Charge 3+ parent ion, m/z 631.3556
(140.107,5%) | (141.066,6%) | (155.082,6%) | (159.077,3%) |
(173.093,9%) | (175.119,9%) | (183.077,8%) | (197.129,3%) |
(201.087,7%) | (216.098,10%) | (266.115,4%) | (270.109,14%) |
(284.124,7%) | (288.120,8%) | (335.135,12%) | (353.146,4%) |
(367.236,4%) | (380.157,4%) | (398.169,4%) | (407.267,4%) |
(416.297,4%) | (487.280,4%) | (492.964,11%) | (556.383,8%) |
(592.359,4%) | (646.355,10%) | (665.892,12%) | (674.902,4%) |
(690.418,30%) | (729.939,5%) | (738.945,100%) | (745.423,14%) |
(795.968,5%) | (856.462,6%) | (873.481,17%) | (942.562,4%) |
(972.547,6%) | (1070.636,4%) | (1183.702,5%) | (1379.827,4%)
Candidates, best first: {"EATNPPVIQEEKPKK(prop)K": "uncertain, 45%", "EATNPPVIQEEKPK(prop)KK": "outside chance, 35%", "EATNPPVIQEEKPKKK(prop)": "outside chance, 5%"}
The fragments leave the site open.
Fragment ions for the leading candidate:
a(2)	173.093
b(2)-H2O	183.077
internal PV	197.129
b(2)	201.087
internal TN	216.098
b(3)-H2O	284.124
b(4)-H2O	398.169
y(6)++	407.267
y(4)	556.383
y(9)++	592.359
y(11)++	690.418
y(12)-H2O++	729.939
y(12)++	738.945
y(13)++	795.968
b(15)++	873.481
y(7)	942.562
y(8)	1070.636
y(9)	1183.702
y(11)	1379.827

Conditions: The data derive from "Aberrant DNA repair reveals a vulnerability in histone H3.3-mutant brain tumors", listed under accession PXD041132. This sample is of Homo sapiens origin. Sample conditions: strain: U2OS; material: cells (histone gel bands from total extract). Protease for the digest: trypsin. Spectra were recorded on Q Exactive HF using HCD fragmentation.